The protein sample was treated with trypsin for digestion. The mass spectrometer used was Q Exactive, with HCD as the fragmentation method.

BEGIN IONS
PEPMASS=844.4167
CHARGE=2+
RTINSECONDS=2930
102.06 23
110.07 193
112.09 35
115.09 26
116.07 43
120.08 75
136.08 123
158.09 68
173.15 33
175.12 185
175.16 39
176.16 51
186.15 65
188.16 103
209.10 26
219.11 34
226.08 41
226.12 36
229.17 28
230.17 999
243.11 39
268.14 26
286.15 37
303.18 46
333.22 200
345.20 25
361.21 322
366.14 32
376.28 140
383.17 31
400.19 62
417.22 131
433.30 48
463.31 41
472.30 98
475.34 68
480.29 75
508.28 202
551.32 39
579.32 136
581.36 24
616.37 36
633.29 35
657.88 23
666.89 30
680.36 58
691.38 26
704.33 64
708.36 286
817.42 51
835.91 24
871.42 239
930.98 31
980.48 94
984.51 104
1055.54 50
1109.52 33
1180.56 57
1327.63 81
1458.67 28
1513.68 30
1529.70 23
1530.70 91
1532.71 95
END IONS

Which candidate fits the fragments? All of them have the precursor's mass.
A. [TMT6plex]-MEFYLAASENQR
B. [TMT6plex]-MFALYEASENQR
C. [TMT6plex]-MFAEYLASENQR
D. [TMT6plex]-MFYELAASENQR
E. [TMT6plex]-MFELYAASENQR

(C)

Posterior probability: 0.90
Assignments: immonium E 102.06, immonium R-NH3 112.09, immonium F 120.08, immonium Y 136.08, y1-NH3 158.09, y1 175.12, int FA 219.11, whole tag 230.17, int NQ 243.11, y2-NH3 286.15, y2 303.18, a1 333.22, b1 361.21, y3-NH3 400.19, y3 417.22, a2 480.29, b2 508.28, a3 551.32, b3 579.32, y5 633.29, a4 680.36, y6 704.33, b4 708.36, y7 817.42, p-NH3(2+) 835.91, b5 871.42, y8 980.48, b6 984.51, b7 1055.54, y9 1109.52, y10 1180.56, y11 1327.63